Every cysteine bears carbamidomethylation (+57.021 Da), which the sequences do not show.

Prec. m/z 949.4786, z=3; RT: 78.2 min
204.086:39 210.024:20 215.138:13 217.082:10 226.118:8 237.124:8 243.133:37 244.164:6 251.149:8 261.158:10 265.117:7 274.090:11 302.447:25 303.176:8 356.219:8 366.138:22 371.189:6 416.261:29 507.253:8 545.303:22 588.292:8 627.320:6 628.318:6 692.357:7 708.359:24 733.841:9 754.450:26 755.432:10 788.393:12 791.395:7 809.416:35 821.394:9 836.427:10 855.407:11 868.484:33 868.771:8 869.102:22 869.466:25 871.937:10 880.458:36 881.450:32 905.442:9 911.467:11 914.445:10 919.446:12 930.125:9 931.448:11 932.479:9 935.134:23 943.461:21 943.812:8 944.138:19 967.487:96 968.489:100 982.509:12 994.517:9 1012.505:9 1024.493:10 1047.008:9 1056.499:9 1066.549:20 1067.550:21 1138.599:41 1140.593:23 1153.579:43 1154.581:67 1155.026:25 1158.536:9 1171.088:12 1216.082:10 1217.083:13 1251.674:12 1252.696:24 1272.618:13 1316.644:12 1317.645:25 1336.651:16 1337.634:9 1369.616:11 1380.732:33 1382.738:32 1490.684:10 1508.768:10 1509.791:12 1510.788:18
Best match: no confident match

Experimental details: Species sampled: Homo sapiens. Conditions of this sample: material: depleted plasma; time: baseline; treatment: none (pre-treatment); clinical group: axial spondyloarthritis, non-responder. The protease used was trypsin. Measurements were performed with Q Exactive HF as the instrument.